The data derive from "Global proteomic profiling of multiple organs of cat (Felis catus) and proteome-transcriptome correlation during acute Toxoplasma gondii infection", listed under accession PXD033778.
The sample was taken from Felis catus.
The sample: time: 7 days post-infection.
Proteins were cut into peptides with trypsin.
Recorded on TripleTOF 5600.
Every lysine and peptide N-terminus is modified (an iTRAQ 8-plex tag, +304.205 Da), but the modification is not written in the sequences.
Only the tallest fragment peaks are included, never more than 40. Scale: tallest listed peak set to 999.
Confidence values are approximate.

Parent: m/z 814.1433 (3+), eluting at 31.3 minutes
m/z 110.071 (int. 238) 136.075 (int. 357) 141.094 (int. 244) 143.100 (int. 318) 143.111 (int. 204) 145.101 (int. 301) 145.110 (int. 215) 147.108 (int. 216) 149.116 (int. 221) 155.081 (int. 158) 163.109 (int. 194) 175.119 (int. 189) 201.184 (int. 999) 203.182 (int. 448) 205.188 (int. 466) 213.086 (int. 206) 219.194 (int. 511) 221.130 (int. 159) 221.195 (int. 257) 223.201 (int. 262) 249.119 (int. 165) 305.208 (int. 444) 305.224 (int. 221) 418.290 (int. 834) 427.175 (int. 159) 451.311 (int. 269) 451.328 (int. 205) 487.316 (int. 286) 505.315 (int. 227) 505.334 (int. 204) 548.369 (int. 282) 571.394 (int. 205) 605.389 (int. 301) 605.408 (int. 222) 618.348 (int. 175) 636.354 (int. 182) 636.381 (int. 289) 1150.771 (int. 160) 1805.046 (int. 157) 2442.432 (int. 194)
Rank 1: ISMPDVDLDLKGPK - 99%
Calculated monoisotopic mass: 2439.4175 Da | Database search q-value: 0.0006 | Protein's organism: Felis catus | Neutral mass: 2439.408 Da | Stretches of unproven order: P4-D9, L10-K11
Interpreted peaks:
418.290,b1
451.311,y1
487.316,b2-H2O
505.334,b2
548.369,y2
605.389,y3
618.348,b3-H2O
636.381,b3
1150.771,y5
1805.046,y11